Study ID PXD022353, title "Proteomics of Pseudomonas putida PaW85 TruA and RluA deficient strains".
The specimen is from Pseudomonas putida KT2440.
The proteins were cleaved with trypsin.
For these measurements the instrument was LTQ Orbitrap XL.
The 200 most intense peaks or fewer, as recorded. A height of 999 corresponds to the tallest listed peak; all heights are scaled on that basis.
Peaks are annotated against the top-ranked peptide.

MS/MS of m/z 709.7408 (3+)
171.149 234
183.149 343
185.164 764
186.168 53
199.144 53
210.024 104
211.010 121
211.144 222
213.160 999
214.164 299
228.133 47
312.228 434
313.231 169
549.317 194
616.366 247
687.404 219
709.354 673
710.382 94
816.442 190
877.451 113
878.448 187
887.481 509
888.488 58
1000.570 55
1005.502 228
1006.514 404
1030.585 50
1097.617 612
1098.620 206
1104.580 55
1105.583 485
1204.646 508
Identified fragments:
- 616.366: y6
- 687.404: y7
- 816.442: y8
- 887.481: y9
- 1000.570: y10
- 1097.617: y11
- 549.317: y11^2+
- 1030.585: b9
- 228.133: AGV internal
- 888.488: y9 iso1
- 1098.620: y11 iso1
Ranking: {"LKPLVSQTYPLAEAGVAIEK": "90%"}
Elemental formula: C98H163N23O29; Calculated monoisotopic mass: 2126.1987 Da; Error: +0.9 ppm; Intensity explained: 27%; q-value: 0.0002; Organism: Pseudomonas putida; Observed mass: 2126.201 Da